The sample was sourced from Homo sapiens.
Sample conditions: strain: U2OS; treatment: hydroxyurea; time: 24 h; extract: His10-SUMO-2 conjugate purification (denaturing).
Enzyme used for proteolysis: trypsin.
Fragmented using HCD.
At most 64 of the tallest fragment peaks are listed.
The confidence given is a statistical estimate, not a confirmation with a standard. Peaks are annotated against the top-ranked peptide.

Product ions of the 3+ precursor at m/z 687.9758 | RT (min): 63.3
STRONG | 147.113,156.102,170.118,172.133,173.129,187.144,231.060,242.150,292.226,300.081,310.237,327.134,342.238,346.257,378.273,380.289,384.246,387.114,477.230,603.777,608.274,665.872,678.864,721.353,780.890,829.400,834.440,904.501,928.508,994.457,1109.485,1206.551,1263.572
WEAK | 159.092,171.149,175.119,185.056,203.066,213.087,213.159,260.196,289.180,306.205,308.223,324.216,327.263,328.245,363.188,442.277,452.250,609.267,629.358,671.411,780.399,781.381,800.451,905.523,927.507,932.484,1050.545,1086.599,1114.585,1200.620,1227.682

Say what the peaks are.
147.11 is y1; 203.07 is a2; 231.06 is b2; 300.08 is b3-H2O; 363.19 is y3; 387.11 is b4-H2O; 452.25 is internal PPSLG; 477.23 is y4; 603.78 is y10 2+; 608.27 is y5; 721.35 is y6; 829.40 is y15 2+; 834.44 is y7; 1109.49 is y9; 1206.55 is y10; 1263.57 is y11

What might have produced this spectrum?
DDSSPPSLGPDC[Carbamidomethyl]LIMNSEK - 0.99

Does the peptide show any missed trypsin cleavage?
Zero missed sites.

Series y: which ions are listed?
y1, y3, y4, y5, y6, y7, y9, y10, y11 and y15.

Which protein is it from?
PR domain zinc finger protein 2 (PRDM2, Q13029), residues 444 to 462.